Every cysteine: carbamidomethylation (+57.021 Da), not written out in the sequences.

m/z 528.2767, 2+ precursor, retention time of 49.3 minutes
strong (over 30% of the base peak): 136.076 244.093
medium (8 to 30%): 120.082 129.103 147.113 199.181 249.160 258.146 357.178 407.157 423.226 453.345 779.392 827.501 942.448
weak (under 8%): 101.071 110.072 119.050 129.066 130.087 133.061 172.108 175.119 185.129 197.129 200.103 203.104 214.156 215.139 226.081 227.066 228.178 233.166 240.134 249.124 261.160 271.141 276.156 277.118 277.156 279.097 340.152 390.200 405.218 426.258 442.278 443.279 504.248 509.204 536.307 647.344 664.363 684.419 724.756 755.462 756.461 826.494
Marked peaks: y1 +K at 147.113 | y2 +E at 276.156 | y3 +F at 423.226 | y4 +L at 536.307 | y5 +Q at 664.363 | y6 +D at 779.392 | y6++ at 390.200 | y7 +Y at 942.448 | b2 +LY at 277.156 | y1-H2O at 129.103 | y1-NH3 at 130.087 | y2-H2O at 258.146 | y3-H2O at 405.218 | y5-NH3 at 647.344 | a2 at 249.160 | int. LF-CO at 233.166 | int. DQ at 244.093 | int. FE-CO at 249.124 | int. LF at 261.160 | int. FE at 277.118 | int. YD at 279.097 | int. DQL at 357.178 | int. YDQ at 407.157 | int. DQLF at 504.248 | imm Q at 101.071 | imm F at 120.082 | imm Y at 136.076
Leading candidate: LYDQLFEK
ID confidence: 0.99
Alternatives: n/a
PTMs: none
Chemical formula: C50H74N10O15
Theoretical neutral mass: 1054.5335 Da
Precursor mass error: +5.0 ppm
Share of listed intensity explained: 75%
Protein match: Trigger factor (tig, A0AAE6M8H5)
Residues: 434-441
Precursor neutral mass: 1054.539 Da
Residues the ladder does not order: none

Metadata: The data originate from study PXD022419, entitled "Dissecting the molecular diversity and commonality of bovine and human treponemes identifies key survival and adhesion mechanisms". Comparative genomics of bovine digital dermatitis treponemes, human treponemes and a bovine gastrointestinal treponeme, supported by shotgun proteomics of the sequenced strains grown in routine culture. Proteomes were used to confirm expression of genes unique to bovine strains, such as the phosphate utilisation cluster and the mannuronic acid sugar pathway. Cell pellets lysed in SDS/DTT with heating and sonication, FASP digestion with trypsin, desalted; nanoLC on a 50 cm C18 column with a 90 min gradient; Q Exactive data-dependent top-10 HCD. Experimental condition: material: cell pellet. The sample was digested using trypsin. Instrument of acquisition: Q Exactive.